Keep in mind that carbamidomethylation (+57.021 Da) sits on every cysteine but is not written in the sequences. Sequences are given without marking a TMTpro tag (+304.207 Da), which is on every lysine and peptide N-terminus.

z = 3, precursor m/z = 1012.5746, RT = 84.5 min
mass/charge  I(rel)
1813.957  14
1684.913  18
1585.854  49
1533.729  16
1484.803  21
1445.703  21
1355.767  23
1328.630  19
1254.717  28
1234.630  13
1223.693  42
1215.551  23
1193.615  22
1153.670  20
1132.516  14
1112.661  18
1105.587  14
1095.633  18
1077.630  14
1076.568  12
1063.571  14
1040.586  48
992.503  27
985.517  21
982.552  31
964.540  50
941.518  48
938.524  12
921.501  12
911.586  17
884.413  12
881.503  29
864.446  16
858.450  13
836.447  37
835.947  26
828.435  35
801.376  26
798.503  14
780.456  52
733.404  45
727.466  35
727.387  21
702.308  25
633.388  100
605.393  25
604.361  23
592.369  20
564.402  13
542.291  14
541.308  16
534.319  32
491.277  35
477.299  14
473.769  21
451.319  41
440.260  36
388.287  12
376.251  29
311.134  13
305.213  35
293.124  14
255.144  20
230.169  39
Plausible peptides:
1. ADLEMQIESLKEELAYLK (confidence 0.99)
Mods: only the fixed ones; Elemental formula: C118[13C]21H230N24[15N]6O41S; Calculated monoisotopic mass: 3034.7082 Da; Intensity explained: 25%; Bonds covered: 13 of 17; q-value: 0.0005; Protein match: Keratin, type I cytoskeletal 14 (KRT14, P02533); Organism: Homo sapiens; Neutral mass: 3034.702 Da; Stretches of unproven order: S9-E13
Annotation: b4 = 733.404; y1 = 451.319; a5 = 836.447; b2 = 491.277; y3 = 727.466; tag ion = 305.213; b1 = 376.251; b6 = 992.503; b3 = 604.361; y5 = 911.586; b5 = 864.446; b7 = 1105.587; y13-H2O(2+) = 1077.630; y4 = 798.503; b8 = 1234.630; y2 = 564.402

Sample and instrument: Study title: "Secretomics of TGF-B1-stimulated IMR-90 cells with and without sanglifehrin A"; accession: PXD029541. The sample was taken from Homo sapiens. The sample: strain: IMR-90; material: lung fibroblast culture supernatant (secretome); method: TMT multiplexed, Orbitrap Fusion Lumos; extract: tryptic peptides. Enzymatic digestion was performed using trypsin.